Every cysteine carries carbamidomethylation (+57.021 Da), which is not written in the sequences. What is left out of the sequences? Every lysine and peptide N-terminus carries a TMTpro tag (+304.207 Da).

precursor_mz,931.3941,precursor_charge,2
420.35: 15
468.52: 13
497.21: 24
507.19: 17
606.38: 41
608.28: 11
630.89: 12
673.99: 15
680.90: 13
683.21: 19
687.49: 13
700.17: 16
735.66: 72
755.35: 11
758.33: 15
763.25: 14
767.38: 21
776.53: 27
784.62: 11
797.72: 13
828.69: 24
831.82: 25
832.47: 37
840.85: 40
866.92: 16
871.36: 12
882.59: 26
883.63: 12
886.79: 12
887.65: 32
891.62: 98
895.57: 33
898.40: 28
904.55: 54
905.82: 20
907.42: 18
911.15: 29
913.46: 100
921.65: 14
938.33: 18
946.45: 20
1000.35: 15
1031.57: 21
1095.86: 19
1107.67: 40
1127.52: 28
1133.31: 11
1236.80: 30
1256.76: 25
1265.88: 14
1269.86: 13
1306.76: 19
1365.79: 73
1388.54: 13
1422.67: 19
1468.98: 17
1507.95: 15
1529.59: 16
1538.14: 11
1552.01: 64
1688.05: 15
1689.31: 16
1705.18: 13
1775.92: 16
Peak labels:
- b10, 1365.79
- b4, 735.66
- b12, 1552.01
- b3, 606.38
- b8, 1107.67
- b9, 1236.80
- y10, 1127.52
- y11, 1256.76
- y4, 497.21
- b11, 1422.67
- b1, 420.35
- b6, 921.65
- y6, 755.35
Assignment: DSVEGEGEEEGEEY - high, 99%
Elemental formula: C70[13C]7H113N15[15N]2O36 | Mass error: +1.4 ppm | Matched intensity: 29% | Bond coverage: 9 of 13 | Neutral mass: 1860.774 Da | Cleavage: one end was not made by the enzyme | Order taken from the database: S2-V3, G5-E6, G7-E8, E13-Y14

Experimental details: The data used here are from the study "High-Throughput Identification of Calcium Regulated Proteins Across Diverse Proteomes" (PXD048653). The biological material was derived from Homo sapiens. HEK293T lysate mixed with EGTA, CaCl2, MgCl2 or both, heated 42-62 °C, soluble fraction collected; reduced, alkylated, SP3 cleanup, LysC/trypsin digestion, TMTpro labelling, fractionation; Orbitrap Eclipse LC-MS/MS. Sample conditions: strain: HEK293T; material: cell lysate, soluble fraction after heating; treatment: thermal gradient 42-62 °C (PISA). The protein sample was treated with trypsin for digestion. Data were collected with CID fragmentation on Orbitrap Eclipse. The fragment scans are low resolution (about ±0.5 m/z).